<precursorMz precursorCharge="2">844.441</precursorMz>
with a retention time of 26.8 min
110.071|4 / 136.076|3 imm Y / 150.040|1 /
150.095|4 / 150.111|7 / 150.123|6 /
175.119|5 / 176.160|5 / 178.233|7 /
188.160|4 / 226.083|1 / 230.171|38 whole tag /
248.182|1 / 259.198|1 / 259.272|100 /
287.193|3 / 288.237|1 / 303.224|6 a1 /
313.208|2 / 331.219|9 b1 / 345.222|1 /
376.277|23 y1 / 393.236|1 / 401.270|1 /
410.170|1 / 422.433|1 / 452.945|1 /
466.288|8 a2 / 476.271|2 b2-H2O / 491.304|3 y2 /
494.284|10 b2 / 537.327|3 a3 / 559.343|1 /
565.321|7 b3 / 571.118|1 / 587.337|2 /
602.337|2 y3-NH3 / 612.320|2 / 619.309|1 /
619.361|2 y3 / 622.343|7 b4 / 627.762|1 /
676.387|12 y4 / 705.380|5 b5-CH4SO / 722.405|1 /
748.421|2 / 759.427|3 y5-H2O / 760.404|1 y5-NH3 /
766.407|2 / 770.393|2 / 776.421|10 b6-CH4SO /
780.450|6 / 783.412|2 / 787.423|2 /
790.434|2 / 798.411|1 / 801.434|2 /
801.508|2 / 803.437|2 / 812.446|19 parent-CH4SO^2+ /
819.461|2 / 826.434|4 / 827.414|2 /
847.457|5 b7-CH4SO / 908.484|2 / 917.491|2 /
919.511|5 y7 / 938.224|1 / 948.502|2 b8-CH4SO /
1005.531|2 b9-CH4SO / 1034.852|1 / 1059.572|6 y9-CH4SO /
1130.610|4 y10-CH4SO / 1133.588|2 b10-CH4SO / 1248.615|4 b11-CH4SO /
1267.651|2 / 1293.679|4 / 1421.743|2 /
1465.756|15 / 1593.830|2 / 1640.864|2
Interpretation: [TMT6plex]-TYAGM[Oxidation]AATGQDK[TMT6plex] (99%)
Modified residues: a TMT 6/10/11-plex tag on the N-terminus, oxidation on M5 and a TMT 6/10/11-plex tag on K12
Molecular formula: C66[13C]8H120N16[15N]2O24S
Monoisotopic mass: 1686.8653 Da
Bonds covered: 9 of 11
Source protein: Acetylornithine aminotransferase (argD, P36839)
Taxon: Bacillus subtilis
Measured neutral mass: 1686.867 Da

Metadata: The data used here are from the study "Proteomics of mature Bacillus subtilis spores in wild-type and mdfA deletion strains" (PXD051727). Species sampled: Bacillus subtilis PY79. The sample: strain: PY79; material: mature spores; extract: high pH reversed-phase peptide fraction; fraction: 2. Enzyme used for proteolysis: trypsin. These spectra were measured on Orbitrap Fusion.